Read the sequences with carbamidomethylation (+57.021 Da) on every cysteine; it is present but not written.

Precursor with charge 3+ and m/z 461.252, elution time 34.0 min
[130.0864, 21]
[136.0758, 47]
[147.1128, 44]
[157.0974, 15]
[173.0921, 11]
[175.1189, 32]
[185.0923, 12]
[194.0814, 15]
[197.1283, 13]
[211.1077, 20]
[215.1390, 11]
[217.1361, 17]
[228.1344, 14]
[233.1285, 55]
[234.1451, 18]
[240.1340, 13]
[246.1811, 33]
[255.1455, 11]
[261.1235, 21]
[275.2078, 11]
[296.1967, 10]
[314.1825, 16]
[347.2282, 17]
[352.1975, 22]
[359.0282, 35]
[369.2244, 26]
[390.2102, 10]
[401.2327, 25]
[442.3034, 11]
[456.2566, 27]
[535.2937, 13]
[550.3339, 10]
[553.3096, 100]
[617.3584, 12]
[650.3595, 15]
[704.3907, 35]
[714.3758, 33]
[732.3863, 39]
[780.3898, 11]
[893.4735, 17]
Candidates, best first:
* MLRPFSPPSPPR - 99%
Elemental formula: C63H100N18O15S | Explained intensity: 43% | Bonds covered: 6 of 11 | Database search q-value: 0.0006 | Source protein: SMB domain-containing protein (F6VTD3) | Precursor neutral mass: 1380.734 Da
Peak annotations: 175.1189: y1, 369.2244: y3, 456.2566: y4, 553.3096: y5, 650.3595: y6, 401.2327: b3, 732.3863: b6, 255.1455: y2-NH3, 352.1975: y3-NH3, 535.2937: y5-H2O, 714.3758: b6-H2O, 217.1361: a2, 704.3907: a6

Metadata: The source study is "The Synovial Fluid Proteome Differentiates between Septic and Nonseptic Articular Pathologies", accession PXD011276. The sample comes from Equus caballus. Conditions of this sample: material: synovial fluid; health: osteochondrosis; extract: ProteoMiner low-abundance protein enrichment, on-bead tryptic digest. The digestion used trypsin. MS instrument: Q Exactive.